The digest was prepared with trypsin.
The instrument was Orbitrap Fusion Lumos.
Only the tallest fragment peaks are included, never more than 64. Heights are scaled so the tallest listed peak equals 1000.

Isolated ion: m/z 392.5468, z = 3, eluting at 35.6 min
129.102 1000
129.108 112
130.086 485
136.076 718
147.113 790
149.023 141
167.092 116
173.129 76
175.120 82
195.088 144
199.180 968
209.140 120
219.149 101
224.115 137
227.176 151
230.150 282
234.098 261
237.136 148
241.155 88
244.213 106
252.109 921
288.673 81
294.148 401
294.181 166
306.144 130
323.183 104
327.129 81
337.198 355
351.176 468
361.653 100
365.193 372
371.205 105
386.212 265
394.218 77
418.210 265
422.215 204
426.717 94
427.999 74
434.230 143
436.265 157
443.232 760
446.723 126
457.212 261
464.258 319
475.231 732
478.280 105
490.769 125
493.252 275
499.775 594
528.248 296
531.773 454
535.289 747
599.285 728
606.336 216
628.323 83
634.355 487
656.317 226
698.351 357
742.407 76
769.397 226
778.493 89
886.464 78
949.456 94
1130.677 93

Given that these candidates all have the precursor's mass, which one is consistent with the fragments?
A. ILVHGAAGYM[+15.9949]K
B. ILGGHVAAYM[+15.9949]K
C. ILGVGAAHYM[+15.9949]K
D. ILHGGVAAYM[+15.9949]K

Answer: B

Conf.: 99%
Marked peaks: 129.102 is y1-H2O, 199.180 is a2, 252.109 is GGH internal, 147.113 is y1, 443.232 is y9-CH4SO²⁺, 535.289 is y5-CH4SO, 475.231 is y9²⁺, 599.285 is y5, 136.076 is Imm-Y, 499.775 is y10-CH4SO²⁺, 634.355 is y6-CH4SO, 130.086 is y1-NH3, 351.176 is GGHV internal, 531.773 is y10²⁺, 294.148 is y2, 365.193 is LGGH internal, 698.351 is y6, 528.248 is y4, 230.150 is y2-CH4SO, 386.212 is y7-CH4SO²⁺, 418.210 is y7²⁺, 457.212 is y3, 227.176 is b2, 306.144 is AAY internal, 446.723 is y8²⁺, 478.280 is b5, 949.456 is y9